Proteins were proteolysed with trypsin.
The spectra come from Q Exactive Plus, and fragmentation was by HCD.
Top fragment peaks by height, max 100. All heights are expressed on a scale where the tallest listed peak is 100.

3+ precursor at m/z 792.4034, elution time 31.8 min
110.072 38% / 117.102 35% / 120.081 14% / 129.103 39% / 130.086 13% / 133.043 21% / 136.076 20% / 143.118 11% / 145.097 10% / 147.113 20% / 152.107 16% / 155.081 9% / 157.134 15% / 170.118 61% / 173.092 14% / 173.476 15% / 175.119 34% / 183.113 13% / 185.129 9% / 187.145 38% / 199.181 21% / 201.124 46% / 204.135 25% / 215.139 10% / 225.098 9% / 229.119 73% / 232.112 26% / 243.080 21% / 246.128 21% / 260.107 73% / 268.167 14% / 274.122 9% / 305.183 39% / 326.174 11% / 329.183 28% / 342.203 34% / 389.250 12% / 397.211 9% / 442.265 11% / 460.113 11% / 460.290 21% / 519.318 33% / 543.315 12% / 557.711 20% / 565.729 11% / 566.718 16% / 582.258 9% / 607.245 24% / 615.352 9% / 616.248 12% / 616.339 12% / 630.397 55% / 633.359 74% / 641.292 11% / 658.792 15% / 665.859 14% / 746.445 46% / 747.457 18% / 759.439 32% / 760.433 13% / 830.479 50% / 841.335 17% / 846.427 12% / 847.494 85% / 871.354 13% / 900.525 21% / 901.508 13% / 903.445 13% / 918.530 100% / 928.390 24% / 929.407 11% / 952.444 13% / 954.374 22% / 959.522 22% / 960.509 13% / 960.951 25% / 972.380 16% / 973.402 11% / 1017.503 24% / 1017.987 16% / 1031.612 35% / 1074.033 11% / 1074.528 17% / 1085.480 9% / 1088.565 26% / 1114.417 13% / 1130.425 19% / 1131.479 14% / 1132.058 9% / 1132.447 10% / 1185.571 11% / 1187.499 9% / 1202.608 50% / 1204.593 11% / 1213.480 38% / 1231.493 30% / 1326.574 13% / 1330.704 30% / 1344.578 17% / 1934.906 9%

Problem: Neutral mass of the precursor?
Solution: Applying (m/z − 1.00728) × 3 yields 2374.188 Da.

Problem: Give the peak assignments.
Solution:
ion	m/z
y1	175.12
y2	389.25
y3	460.29
y5	630.40
y6	759.44
y7	830.48
y8	959.52
y9	1088.57
y10	1202.61
y11	1330.70
y11++	665.86
y15++	903.45
y16++	960.95
y17++	1017.50
y18++	1074.03
b2	229.12
b3	342.20
y10-NH3	1185.57
y16-NH3++	952.44
a2	201.12
imm C(cam)	133.04
y18++ isotope	1074.53

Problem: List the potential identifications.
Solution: IDLLDDSC(+57.02)IKNEEAEGLAK(+86.04)R
Confidence: very likely